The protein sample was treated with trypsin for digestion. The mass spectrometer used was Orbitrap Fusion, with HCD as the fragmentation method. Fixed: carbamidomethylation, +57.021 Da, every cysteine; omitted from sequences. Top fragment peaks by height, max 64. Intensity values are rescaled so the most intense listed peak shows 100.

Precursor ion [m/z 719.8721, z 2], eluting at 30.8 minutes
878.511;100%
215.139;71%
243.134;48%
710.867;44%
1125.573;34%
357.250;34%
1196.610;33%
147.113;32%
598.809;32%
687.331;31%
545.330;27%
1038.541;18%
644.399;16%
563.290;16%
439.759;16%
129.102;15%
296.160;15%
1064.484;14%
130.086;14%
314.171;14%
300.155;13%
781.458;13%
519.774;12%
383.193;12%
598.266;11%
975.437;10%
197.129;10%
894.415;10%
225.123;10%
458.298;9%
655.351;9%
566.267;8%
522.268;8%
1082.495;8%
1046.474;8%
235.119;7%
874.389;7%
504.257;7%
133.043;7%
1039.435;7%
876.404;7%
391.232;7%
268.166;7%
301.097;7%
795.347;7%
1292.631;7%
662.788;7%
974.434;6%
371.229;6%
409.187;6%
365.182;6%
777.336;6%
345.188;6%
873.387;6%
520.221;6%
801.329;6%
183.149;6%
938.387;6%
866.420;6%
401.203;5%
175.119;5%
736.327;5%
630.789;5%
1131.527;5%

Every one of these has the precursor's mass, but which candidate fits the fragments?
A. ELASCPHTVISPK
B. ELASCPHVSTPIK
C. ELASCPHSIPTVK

B fits best.

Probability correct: 0.99
Explained peaks: 878.511 y8, 215.139 a2, 243.134 b2, 710.867 p-H2O²⁺, 1125.573 y10, 357.250 y3, 1196.610 y11, 147.113 y1, 598.809 y11²⁺, 545.330 y5, 1038.541 y9, 644.399 y6, 563.290 y10²⁺, 439.759 y8²⁺, 129.102 y1-H2O, 296.160 b3-H2O, 1064.484 b10-H2O, 130.086 y1-NH3, 314.171 b3, 781.458 y7, 519.774 y9²⁺, 383.193 b4-H2O, 894.415 b8, 225.123 b2-H2O, 458.298 y4, 655.351 y12²⁺, 522.268 internal PHVST, 1082.495 b10, 235.119 internal PH, 133.043 imm. C(cam), 876.404 b8-H2O, 391.232 y7²⁺, 795.347 b7, 1292.631 b12, 777.336 b7-H2O, 866.420 a8, 401.203 b4